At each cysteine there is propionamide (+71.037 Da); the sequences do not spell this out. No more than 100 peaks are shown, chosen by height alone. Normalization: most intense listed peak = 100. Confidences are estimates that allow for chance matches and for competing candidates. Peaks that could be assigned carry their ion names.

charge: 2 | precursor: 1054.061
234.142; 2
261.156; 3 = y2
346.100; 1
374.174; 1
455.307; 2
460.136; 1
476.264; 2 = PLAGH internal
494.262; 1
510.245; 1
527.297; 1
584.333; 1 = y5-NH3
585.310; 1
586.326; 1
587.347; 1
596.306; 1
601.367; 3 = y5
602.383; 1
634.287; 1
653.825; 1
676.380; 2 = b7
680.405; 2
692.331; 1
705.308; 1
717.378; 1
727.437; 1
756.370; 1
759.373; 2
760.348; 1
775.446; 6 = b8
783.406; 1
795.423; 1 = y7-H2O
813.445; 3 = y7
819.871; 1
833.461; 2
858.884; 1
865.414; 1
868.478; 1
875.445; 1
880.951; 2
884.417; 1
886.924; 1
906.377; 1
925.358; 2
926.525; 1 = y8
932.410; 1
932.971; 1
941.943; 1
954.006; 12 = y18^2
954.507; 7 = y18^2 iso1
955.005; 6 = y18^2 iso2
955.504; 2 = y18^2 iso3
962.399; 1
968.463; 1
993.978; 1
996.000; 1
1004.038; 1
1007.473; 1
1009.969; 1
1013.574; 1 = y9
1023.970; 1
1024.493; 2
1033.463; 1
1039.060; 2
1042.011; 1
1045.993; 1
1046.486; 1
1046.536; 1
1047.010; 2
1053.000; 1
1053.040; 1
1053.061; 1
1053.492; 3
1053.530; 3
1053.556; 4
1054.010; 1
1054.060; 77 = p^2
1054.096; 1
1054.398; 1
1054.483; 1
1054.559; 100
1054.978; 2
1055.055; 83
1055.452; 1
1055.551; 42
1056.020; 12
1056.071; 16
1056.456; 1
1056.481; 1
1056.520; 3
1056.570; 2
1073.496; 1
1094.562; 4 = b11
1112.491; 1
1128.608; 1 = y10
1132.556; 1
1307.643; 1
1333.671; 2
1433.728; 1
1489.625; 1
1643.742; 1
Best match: TVPLAGHVGFDSLPDQLVNK
Assignment confidence: secure, 99%
Could also be: none found
Intensity explained: 27%
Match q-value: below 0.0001
Protein match: Septin-6 (SEPTIN6, Q14141)
Neutral mass: 2106.107 Da
Residues whose order the peaks leave open: T1-V2, P3-H7, G9-F10, P14-D15, Q16-V18, N19-K20

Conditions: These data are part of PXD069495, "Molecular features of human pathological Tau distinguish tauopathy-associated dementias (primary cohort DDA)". The sample comes from Homo sapiens. Sample details: material: cerebral cortex; clinical group: chronic traumatic encephalopathy; extract: sarkosyl-insoluble fraction. Digestion protease: trypsin. Note that the instrument was timsTOF Pro.